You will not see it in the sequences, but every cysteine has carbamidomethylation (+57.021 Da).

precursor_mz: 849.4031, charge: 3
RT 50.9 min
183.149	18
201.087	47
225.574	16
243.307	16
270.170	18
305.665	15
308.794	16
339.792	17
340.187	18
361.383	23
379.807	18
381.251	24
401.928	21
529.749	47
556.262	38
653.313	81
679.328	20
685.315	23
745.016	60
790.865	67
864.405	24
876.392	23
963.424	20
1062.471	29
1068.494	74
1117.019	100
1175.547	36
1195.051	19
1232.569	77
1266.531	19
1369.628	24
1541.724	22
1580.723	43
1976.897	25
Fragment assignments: {"y18^2+": 1117.019, "int. PPIETD": 653.313, "y9": 1232.569, "y17^2+": 1068.494, "y12^2+": 790.865, "y18^3+": 745.016, "b2": 201.087, "y12": 1580.723, "int. PIETD": 556.262, "y8": 1175.547, "y7": 1062.471, "y10": 1369.628, "y10^2+": 685.315, "y6": 876.392, "y15^2+": 963.424, "int. PIE": 340.187}
Peptide matches: {"EALPPIETDPNHGLWEFFYDR": "high, 99%"}
Elemental formula: C119H164N28O35 | Mass error: -1.5 ppm | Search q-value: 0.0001 | From protein: Large ribosomal subunit protein uL29m (CTHT_0029680, G0S8F3) | Species: Chaetomium thermophilum | Observed mass: 2545.187 Da

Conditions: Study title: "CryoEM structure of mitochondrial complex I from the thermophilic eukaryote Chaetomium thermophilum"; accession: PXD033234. organism=Thermochaetoides thermophila. Sample conditions: material: purified mitochondrial complex I. Enzyme: trypsin. Mass spectrometer: Orbitrap Fusion Lumos. Fragmentation method: HCD.